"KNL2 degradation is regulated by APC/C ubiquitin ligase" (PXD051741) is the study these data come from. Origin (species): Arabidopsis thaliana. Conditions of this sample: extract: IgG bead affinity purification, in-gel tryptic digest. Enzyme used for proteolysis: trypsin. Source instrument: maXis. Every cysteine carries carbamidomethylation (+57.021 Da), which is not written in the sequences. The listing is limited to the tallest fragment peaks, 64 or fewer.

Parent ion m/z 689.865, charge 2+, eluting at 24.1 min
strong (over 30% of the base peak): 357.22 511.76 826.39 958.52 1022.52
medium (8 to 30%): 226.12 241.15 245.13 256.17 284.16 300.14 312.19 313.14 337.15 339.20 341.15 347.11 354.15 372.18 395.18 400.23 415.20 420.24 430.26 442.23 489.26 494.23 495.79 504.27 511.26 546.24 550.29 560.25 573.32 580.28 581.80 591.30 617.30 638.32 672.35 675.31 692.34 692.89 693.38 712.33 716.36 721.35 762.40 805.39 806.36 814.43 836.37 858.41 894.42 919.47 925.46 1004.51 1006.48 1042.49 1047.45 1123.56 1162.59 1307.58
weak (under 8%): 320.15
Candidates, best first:
1) LAATPVSTAM[Oxidation]TTAK: probable, 90%
PTMs: oxidation on M10; Molecular formula: C58H103N15O21S
Peak identities: 256.17 (b3), 284.16 (PVS internal), 339.20 (b4-H2O), 357.22 (b4), 420.24 (y4), 511.76 (y10²⁺), 638.32 (y6), 721.35 (y7-H2O), 762.40 (y8-CH4SO), 826.39 (y8), 925.46 (y9), 958.52 (y10-CH4SO), 1022.52 (y10), 1123.56 (y11)